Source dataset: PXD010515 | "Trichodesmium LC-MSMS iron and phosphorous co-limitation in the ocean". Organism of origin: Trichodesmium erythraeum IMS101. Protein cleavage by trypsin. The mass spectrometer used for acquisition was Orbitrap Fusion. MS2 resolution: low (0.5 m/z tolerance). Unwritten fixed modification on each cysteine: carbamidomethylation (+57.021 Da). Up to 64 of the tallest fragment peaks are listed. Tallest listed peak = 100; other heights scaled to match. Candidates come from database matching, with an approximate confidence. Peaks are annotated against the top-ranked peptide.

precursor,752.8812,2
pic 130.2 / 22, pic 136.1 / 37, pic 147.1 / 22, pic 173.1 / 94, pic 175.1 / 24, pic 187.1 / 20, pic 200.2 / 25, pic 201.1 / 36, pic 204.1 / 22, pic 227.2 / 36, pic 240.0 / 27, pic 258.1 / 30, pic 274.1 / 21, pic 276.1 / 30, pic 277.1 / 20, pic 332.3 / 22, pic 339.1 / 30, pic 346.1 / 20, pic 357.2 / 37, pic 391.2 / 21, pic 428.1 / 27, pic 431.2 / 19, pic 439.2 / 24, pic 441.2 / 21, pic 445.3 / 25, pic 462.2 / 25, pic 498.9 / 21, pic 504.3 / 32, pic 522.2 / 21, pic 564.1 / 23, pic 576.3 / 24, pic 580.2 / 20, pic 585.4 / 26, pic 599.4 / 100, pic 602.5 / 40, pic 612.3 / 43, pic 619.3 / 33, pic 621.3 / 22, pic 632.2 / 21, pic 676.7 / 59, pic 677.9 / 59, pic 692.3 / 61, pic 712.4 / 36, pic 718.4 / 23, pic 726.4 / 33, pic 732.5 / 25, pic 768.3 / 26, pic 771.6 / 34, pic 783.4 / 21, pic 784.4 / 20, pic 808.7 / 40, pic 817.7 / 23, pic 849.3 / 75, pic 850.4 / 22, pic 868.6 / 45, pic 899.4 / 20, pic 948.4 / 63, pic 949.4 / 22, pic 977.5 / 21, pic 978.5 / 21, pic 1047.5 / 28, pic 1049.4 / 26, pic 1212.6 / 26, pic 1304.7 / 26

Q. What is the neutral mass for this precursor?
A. 1503.748 Da; that is (m/z − 1.00728) times 2.

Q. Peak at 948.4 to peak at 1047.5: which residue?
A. The distance between the peaks is 99.1, which fits the residue mass of valine (V), 99.1.

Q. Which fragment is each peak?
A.
147.1  y1
173.1  a2
201.1  b2
258.1  y2-H2O
276.1  y2
391.2  y3
441.2  b4-NH3
504.3  y4
619.3  y5
718.4  y6
849.3  y7
850.4  y7 isotope
948.4  y8
949.4  y8 isotope
1047.5  y9
1212.6  b11-NH3
1304.7  y11

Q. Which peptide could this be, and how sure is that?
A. TVEQVVMVDIDEK (prob. 0.99)

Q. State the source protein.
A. Polyamine aminopropyltransferase (speE, Q118C0), residues 104 to 116.

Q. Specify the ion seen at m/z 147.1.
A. m/z 147.1 is y1: the last residue (K), charge 1+.